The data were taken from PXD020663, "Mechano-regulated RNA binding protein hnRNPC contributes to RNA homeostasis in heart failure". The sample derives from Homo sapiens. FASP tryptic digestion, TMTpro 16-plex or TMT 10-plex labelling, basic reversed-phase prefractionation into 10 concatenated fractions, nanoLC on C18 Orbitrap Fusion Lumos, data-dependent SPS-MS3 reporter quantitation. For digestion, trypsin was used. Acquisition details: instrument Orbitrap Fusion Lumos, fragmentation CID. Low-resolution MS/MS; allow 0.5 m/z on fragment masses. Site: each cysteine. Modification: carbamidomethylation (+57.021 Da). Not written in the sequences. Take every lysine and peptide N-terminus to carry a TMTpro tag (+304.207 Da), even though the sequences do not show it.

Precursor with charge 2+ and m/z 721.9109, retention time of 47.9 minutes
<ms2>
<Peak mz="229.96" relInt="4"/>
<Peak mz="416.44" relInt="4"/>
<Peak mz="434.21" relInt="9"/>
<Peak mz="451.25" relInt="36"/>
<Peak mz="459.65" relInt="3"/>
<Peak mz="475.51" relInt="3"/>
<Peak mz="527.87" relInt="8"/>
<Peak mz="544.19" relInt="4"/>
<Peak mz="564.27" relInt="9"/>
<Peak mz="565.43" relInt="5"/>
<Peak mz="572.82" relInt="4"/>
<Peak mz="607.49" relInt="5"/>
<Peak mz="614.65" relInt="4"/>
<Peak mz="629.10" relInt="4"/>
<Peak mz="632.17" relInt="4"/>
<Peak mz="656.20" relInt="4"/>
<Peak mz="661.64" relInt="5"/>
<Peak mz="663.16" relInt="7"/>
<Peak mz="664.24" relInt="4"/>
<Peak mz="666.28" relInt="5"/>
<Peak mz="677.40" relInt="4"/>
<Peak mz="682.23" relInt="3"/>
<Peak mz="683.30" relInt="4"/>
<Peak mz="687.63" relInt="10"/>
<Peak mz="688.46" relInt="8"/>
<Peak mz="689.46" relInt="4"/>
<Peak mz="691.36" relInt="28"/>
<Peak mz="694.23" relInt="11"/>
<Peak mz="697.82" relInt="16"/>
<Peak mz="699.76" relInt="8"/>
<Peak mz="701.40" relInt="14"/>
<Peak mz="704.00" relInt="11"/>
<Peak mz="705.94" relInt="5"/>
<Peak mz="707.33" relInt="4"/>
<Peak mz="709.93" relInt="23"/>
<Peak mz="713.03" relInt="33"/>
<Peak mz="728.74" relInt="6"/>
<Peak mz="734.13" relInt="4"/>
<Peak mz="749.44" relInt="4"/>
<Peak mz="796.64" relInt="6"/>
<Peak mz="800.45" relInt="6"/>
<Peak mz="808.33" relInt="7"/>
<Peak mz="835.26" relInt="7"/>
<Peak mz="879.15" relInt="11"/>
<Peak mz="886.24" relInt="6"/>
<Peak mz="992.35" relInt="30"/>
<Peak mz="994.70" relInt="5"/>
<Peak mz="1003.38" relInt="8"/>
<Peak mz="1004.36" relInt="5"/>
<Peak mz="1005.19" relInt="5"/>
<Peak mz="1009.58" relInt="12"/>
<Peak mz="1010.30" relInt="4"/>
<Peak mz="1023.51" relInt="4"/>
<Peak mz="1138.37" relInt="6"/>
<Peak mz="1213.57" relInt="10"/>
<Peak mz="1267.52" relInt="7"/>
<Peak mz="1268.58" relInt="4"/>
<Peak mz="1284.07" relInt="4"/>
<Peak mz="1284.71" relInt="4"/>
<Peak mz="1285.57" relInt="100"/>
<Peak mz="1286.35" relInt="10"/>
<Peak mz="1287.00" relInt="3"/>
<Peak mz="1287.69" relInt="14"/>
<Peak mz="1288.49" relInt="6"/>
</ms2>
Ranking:
  EMENAIK 95%
Mods: only the fixed ones; Monoisotopic mass: 1441.8096 Da; Matched intensity: 27%; Backbone bonds with an ion: 5 of 6; Organism: Homo sapiens; Observed mass: 1441.807 Da
Assigned peaks: 434.21 b1; 451.25 y1; 564.27 y2; 666.28 a3; 694.23 b3; 713.03 precursor-H2O++; 749.44 y4; 808.33 b4; 879.15 b5; 992.35 b6; 1009.58 y6